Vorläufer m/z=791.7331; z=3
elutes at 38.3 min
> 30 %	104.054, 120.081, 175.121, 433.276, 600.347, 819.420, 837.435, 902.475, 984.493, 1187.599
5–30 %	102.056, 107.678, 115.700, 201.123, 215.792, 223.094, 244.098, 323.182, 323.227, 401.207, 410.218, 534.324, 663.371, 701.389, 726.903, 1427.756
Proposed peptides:
  (tmtpro)-QTESSFMAGDINSTPTLNR, firm
Elemental formula: C93[13C]7H162N26[15N]2O36S
Calculated monoisotopic mass: 2372.1603 Da
Bonds covered: 10 of 18
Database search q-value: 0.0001
Organism: Mus musculus
Observed mass: 2372.177 Da
Fragment ions: 102.056 immonium E, 104.054 immonium M, 120.081 immonium F, 175.121 y1, 433.276 b1, 534.324 b2, 600.347 y5, 663.371 b3, 701.389 y6, 819.420 b5-H2O, 837.435 b5, 902.475 y8, 984.493 b6, 1187.599 y11

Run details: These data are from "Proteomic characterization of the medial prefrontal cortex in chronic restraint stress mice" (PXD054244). The sample analysed here came from Mus musculus. Recorded for this sample: material: medial prefrontal cortex. Digestion enzyme: trypsin. Data were collected on Orbitrap Fusion Lumos.